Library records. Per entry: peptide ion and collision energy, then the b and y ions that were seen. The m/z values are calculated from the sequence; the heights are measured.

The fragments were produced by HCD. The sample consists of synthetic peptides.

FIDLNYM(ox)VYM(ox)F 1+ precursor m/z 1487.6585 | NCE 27
261.160 180 b2
313.122 410 y2
376.187 420 b3
476.185 929 y3
489.271 150 b4
575.253 230 y4
603.314 460 b5
722.289 819 y5
766.377 999 b6
885.352 599 y6
913.412 949 b7
999.395 210 y7
1012.481 989 b8
1175.544 470 b9
1322.580 200 b10

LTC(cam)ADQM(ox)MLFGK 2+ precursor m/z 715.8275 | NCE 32
147.113 699 y1
204.134 849 y2
215.139 410 b2
351.203 999 y3
375.170 70 b3
464.287 350 y4
595.327 260 y5
608.762 200 y10^2
742.363 130 y6
870.421 250 y7
967.368 70 b8
985.448 539 y8
1056.485 629 y9
1216.516 460 y10
1317.564 100 y11

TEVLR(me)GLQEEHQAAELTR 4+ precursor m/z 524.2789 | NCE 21
231.098 240 b2
330.166 30 b3
392.240 20 b7^2
463.246 10 y8^2
478.916 20 b12^3
502.595 20 b13^3
520.790 20 b9^2
526.274 20 b14^3
527.767 20 y9^2
551.289 30 y14^3
588.983 170 y15^3
589.330 200 y5
592.289 30 y10^2
622.006 999 y16^3
656.318 50 y11^2
660.367 30 y6
665.020 130 y17^3
741.371 10 y13^2